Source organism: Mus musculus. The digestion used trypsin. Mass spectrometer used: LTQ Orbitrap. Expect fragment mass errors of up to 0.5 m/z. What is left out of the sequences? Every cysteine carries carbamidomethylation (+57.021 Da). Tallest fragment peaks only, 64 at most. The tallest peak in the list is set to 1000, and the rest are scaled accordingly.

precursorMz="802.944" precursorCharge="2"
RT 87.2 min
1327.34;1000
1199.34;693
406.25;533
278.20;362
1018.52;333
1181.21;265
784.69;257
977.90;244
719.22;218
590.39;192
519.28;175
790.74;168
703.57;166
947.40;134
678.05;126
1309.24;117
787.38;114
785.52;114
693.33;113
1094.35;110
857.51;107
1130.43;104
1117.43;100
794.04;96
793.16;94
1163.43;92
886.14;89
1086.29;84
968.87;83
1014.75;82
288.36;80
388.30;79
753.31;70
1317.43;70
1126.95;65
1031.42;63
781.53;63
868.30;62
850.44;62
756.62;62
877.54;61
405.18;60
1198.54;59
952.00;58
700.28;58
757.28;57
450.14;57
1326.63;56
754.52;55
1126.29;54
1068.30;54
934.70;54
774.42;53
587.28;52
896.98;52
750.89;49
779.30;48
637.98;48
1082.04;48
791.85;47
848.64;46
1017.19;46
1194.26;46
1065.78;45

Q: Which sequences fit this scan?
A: WSTLVAEVEALQPR[+6.0201], 0.98

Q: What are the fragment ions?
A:
- 278.20: y2
- 406.25: y3
- 519.28: y4
- 590.39: y5
- 719.22: y6
- 947.40: y8
- 1018.52: y9
- 1117.43: y10
- 587.28: b5
- 787.38: b7
- 1086.29: b10
- 1199.34: b11
- 1327.34: b12
- 388.30: y3-H2O
- 868.30: b8-H2O
- 794.04: prec-H2O²⁺

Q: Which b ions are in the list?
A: b5, b7, b10, b11 and b12.